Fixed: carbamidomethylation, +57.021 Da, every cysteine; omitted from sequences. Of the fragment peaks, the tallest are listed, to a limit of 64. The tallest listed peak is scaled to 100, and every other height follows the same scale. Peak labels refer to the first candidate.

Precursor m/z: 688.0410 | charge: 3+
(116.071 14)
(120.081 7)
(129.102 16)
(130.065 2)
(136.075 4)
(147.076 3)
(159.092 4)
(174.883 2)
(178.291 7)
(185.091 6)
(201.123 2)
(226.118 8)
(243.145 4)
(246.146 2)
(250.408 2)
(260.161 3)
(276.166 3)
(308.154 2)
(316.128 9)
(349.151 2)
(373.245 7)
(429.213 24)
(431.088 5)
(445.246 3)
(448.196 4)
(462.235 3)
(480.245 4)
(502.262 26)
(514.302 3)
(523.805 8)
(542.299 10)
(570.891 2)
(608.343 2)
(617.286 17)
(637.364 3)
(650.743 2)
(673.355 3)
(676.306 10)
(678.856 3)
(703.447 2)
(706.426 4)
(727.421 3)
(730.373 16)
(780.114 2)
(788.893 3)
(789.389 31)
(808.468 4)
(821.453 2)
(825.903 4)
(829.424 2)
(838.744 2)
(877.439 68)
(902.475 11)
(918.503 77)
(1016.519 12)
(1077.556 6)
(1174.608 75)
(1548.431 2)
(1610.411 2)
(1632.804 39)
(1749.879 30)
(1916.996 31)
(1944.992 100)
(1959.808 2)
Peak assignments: imm. F (120.081), b4 (448.196), y9^2 (523.805), y16^3 (608.343), y11^2 (637.364), b6 (676.306), b12^2 (678.856), y6 (706.426), b7 (789.389), y7 (821.453), b8 (902.475), y8 (918.503), b9 (1016.519)
Proposed peptide: [Gln->pyro-Glu]-QQAHDLLINKPDGTFLLR, probability 90%
PTMs: cyclisation to pyroglutamate on the N-terminus
Explained intensity: 23%
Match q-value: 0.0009
Observed mass: 2061.101 Da
Stretches of unproven order: Q1-Q2, A3-H4, D5-L6, G13-R18

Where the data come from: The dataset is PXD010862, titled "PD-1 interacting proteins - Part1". Source organism: Mus musculus. The study identifies proteins interacting with the coinhibitory receptor PD-1 in primary mouse CD4+ effector T cells by affinity purification of endogenously Twin-Strep-tagged PD-1 followed by mass spectrometry. Cells from PD-1-OST knock-in mice and from wild-type control mice were left unstimulated or treated with pervanadate for 2, 5 or 15 min, in three independent biological replicates. Short-term expanded CD4+ T cells were lysed in n-dodecyl-β-maltoside buffer. Affinity purification was on Strep-Tactin beads with D-biotin elution, then tryptic digestion. Analysis was on an Orbitrap Fusion Lumos using DDA HCD for the spectral library and SWATH-MS for quantification. Conditions of this sample: material: CD4+ effector T cells; extract: Strep-Tactin affinity purification of PD-1 complexes. Proteolysis: trypsin. The instrument used was Orbitrap Fusion Lumos. The software merged each recognised isotope cluster into one peak at charge 1.